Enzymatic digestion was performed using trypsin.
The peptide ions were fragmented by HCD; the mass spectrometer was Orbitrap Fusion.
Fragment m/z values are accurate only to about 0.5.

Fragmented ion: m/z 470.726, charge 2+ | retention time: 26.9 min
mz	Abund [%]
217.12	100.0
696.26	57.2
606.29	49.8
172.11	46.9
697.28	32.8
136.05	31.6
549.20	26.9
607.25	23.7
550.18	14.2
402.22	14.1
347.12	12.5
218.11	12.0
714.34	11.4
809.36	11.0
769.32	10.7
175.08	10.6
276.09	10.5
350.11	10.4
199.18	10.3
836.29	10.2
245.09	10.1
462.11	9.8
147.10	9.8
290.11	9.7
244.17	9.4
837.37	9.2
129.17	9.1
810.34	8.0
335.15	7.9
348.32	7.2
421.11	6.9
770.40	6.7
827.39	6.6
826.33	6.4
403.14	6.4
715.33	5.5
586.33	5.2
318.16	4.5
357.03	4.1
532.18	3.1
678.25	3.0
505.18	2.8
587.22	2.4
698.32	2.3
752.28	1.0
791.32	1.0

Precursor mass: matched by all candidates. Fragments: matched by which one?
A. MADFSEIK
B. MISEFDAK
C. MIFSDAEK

Option C.

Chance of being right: 0.99
Explained peaks: y1 (147.10), a2 (217.12), b2 (245.09), y2 (276.09), y3 (347.12), y5-NH3 (532.18), y5 (549.20), y6-H2O (678.25), y6 (696.26), y6 isotope (697.28), y7-H2O (791.32), y7 (809.36)